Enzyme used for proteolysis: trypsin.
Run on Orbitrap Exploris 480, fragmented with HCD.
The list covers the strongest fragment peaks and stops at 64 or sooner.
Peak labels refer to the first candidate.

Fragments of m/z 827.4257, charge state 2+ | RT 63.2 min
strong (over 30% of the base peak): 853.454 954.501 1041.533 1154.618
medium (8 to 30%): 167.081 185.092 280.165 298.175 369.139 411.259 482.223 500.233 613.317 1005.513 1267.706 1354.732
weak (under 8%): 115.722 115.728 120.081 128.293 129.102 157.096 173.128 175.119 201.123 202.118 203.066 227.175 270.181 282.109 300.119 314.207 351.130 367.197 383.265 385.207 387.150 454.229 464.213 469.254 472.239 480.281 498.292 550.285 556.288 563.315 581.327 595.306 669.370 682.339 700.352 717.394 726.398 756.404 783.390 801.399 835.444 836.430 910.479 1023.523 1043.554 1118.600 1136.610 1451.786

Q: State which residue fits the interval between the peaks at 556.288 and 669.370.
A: The observed gap, 113.082, agrees with the residue mass of leucine or isoleucine (L/I), 113.084.

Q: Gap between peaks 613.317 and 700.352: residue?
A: Here the gap is 87.035, a match for serine (S) with its residue mass of 87.032.

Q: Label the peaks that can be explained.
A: 175.119 (y1 +R); 469.254 (y3 +FF); 556.288 (y4 +S); 669.370 (y5 +L); 756.404 (y6 +S); 853.454 (y7 +P); 954.501 (y8 +T); 1041.533 (y9 +S); 1154.618 (y10 +L); 1267.706 (y11 +L); 1354.732 (y12 +S); 1451.786 (y13 +P); 726.398 (y13^2); 203.066 (b2 +SD); 300.119 (b3 +P); 387.150 (b4 +S); 500.233 (b5 +L); 613.317 (b6 +L); 700.352 (b7 +S); 801.399 (b8 +T); 835.444 (y7-18); 836.430 (y7-17); 1023.523 (y9-18); 1136.610 (y10-18); 717.394 (y13-18^2); 282.109 (b3-18); 369.139 (b4-18); 482.223 (b5-18); 595.306 (b6-18); 682.339 (b7-18); 783.390 (b8-18); 472.239 (a5); 157.096 (internal-PS-28); 167.081 (internal-PS-18); 173.128 (internal-SL-28); 185.092 (internal-PS); 201.123 (internal-SL); 227.175 (internal-LL); 280.165 (internal-PSL-18); 298.175 (internal-PSL); 314.207 (internal-SLL); 385.207 (internal-PSLS); 411.259 (internal-PSLL); 498.292 (internal-PSLLS); 120.081 (immonium F)

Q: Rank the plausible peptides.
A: SDPSLLSTPSLSFFR, probability 99%

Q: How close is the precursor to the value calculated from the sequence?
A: Error in ppm: -2.5 (calculated m/z 827.4278).